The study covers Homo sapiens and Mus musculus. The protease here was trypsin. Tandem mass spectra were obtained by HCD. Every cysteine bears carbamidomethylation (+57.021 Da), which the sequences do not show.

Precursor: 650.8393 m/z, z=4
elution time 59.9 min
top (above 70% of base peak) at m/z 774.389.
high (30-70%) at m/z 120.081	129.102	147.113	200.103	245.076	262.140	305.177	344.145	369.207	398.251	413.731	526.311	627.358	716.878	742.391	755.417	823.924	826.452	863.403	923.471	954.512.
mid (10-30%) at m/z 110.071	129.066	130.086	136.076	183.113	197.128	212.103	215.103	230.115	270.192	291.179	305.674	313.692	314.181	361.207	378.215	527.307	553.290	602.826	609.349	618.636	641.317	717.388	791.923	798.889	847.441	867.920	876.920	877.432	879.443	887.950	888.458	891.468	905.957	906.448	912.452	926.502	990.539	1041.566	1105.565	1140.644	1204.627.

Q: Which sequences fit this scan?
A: RLQQTQAQVDEVVDIM[+15.9949]RVNVDK
Match probability: 0.99

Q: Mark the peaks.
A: 129.102 y1-H2O+ | 130.086 y1-NH3+ | 147.113 y1+ | 200.103 internal-QA | 212.103 internal-QT-H2O | 215.103 internal-VD | 230.115 internal-QT | 245.076 internal-DE | 262.140 y2+ | 270.192 b2+ | 305.177 b5-H2O++ | 314.181 b5++ | 344.145 internal-VDE | 361.207 y3+ | 369.207 b6-H2O++ | 378.215 b6++ | 398.251 b3+ | 413.731 b7++ | 526.311 b4+ | 553.290 y9++ | 602.826 y10++ | 609.349 b5-H2O+ | 627.358 b5+ | 716.878 y12++ | 742.391 y13-CH4SO++ | 755.417 b6+ | 774.389 y13++ | 791.923 y14-CH4SO++ | 823.924 y14++ | 826.452 b7+ | 879.443 y15-NH3++ | 887.950 y15++ | 888.458 y15++ iso1 | 891.468 y16-CH4SO++ | 923.471 y16++ | 954.512 b8+ | 990.539 y8+ | 1041.566 y9-CH4SO+ | 1105.565 y9+ | 1140.644 y10-CH4SO+ | 1204.627 y10+

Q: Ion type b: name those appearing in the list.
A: b2, b3, b4, b5, b6, b7 and b8.

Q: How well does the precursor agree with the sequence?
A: We calculate m/z 650.8420, so the error is -4.1 ppm.